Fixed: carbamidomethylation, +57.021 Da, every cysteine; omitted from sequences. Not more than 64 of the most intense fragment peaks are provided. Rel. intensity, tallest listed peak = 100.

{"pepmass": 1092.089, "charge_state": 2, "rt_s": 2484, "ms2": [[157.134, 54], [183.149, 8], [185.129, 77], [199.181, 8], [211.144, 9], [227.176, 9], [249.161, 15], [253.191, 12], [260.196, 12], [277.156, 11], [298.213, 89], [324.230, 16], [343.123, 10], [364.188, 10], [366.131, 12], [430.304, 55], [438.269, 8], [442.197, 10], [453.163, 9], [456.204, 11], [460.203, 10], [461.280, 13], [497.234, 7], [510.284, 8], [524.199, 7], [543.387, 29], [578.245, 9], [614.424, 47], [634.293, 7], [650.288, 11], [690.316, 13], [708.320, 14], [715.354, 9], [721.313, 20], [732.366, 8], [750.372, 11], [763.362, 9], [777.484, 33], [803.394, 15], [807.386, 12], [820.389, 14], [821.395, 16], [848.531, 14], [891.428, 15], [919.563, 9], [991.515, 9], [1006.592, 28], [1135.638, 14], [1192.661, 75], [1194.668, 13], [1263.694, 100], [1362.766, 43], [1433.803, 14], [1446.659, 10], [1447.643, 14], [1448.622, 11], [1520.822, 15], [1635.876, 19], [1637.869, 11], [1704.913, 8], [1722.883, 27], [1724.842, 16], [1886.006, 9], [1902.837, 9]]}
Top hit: AILYSDSAVAGESAAYAIGLLK
Reliability: 0.99
Monoisotopic mass: 2182.1522 Da; Intensity explained: 73%; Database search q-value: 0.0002
Identified fragments:
157.134  a2
185.129  b2
199.181  internal IL-28
227.176  internal IL
249.161  internal LY-28
260.196  y2
277.156  internal LY
298.213  b3
364.188  internal LYS
366.131  internal YSD
430.304  y4
453.163  internal YSDS
461.280  b4
543.387  y5
614.424  y6
732.366  b7-18
750.372  b7
777.484  y7
803.394  b8-18
821.395  b8
848.531  y8
919.563  y9
991.515  b10
1006.592  y10
1135.638  y11
1192.661  y12
1263.694  y13
1362.766  y14
1433.803  y15
1520.822  y16
1635.876  y17
1704.913  y18-18
1722.883  y18

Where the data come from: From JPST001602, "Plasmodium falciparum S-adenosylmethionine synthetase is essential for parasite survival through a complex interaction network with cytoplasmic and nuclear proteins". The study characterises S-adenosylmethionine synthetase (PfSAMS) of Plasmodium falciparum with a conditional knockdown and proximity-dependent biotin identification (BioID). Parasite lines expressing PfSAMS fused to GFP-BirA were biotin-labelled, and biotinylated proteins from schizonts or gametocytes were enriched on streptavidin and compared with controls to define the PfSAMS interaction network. Experimental condition: organism: Plasmodium falciparum; strain: NF54; extract: streptavidin pull-down of biotinylated proteins; method: nanoLC-MS/MS Orbitrap Exploris 480 DDA positive mode. enzyme=trypsin. Fragmented by HCD.